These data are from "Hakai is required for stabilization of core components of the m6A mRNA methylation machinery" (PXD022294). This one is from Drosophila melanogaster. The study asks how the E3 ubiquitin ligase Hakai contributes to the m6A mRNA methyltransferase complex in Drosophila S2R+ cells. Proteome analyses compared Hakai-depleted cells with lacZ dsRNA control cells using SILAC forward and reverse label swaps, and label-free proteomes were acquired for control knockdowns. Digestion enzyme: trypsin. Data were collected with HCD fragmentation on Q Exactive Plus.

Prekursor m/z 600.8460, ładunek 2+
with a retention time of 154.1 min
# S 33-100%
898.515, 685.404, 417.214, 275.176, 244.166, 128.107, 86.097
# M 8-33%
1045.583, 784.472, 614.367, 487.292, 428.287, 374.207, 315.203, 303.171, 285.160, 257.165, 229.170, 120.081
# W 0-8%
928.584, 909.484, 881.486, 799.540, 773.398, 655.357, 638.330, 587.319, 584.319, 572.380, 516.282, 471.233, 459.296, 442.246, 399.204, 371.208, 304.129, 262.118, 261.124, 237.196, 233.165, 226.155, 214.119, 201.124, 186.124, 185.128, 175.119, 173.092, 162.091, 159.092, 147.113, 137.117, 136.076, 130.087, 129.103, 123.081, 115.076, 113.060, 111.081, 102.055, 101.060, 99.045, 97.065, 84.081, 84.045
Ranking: {"[Acetyl]-LFNVAWLAPK": 0.85, "another sequence or form": 0.15}
Modified residues: acetylation on the N-terminus
Monoisotopic mass: 1199.6703 Da
Error: +6.0 ppm
Bond coverage: 9 of 9
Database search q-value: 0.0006
Organism: Drosophila melanogaster
Neutral mass: 1199.677 Da
Residues whose order the peaks leave open: none
Annotation: 147.113 is y1+ | 244.166 is y2+ | 315.203 is y3+ | 428.287 is y4+ | 614.367 is y5+ | 685.404 is y6+ | 784.472 is y7+ | 898.515 is y8+ | 1045.583 is y9+ | 303.171 is b2+ | 417.214 is b3+ | 516.282 is b4+ | 587.319 is b5+ | 773.398 is b6+ | 129.103 is y1-H2O+ | 130.087 is y1-NH3+ | 226.155 is y2-H2O+ | 881.486 is y8-NH3+ | 285.160 is b2-H2O+ | 399.204 is b3-H2O+ | 128.107 is a1+ | 275.176 is a2+ | 185.128 is int. LA | 186.124 is int. NV-CO | 214.119 is int. NV | 262.118 is int. FN | 371.208 is int. AWL | 442.246 is int. AWLA | 471.233 is int. NVAW | 84.081 is imm K-NH3 | 86.097 is imm L/I | 120.081 is imm F | 159.092 is imm W